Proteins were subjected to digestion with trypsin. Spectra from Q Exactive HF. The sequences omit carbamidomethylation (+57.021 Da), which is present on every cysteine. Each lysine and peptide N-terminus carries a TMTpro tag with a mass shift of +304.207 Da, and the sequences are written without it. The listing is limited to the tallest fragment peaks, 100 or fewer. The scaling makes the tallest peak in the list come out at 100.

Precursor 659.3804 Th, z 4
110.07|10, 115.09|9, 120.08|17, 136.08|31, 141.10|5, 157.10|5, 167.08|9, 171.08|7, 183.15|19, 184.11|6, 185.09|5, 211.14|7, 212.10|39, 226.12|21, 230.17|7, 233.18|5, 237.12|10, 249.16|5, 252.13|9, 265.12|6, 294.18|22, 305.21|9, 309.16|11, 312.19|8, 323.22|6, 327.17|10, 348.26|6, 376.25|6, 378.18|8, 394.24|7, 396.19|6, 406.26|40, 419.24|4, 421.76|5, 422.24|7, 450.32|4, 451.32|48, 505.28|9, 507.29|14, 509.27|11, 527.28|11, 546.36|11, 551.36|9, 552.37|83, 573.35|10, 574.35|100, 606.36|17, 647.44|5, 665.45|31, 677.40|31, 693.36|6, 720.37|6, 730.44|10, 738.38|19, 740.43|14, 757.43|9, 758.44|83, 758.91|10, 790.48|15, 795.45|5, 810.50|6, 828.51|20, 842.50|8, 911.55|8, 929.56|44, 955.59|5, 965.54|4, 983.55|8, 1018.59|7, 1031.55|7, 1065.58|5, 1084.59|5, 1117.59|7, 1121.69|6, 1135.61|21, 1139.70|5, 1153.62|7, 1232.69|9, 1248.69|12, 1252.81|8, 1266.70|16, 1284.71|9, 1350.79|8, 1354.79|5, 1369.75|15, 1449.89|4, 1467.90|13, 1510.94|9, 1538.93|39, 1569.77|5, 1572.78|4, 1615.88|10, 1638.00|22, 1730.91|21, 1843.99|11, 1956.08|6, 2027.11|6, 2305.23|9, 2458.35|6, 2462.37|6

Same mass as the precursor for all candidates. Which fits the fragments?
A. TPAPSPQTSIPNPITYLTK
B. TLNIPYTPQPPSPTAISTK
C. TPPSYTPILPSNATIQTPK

Answer: A (TPAPSPQTSIPNPITYLTK). Matched b and y ions: 13 for A, 3 for B and 3 for C.

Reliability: 99%
Peaks accounted for: 136.08 [imm. Y], 157.10 [int. PS-CO], 167.08 [int. PS-H2O], 183.15 [int. IP-CO], 184.11 [int. PN-CO], 185.09 [int. PS], 211.14 [int. IP], 212.10 [int. PN], 226.12 [int. PQ], 237.12 [int. TY-CO], 265.12 [int. TY], 294.18 [int. PIT-H2O], 305.21 [tag ion], 309.16 [int. PNP], 312.19 [int. PIT], 327.17 [int. PQT], 406.26 [b1], 422.24 [int. IPNP], 451.32 [y1], 527.28 [int. PQTSI], 546.36 [a3], 552.37 [y2], 574.35 [b3], 647.44 [y3-H2O], 665.45 [y3], 730.44 [a5], 740.43 [b5-H2O], 758.44 [b5], 810.50 [y4-H2O], 828.51 [y4], 911.55 [y5-H2O], 929.56 [y5], 965.54 [b7-H2O], 983.55 [b7], 1084.59 [b8], 1121.69 [y7-H2O], 1139.70 [y7], 1153.62 [b9-H2O], 1266.70 [b10-H2O], 1284.71 [b10], 1350.79 [y9]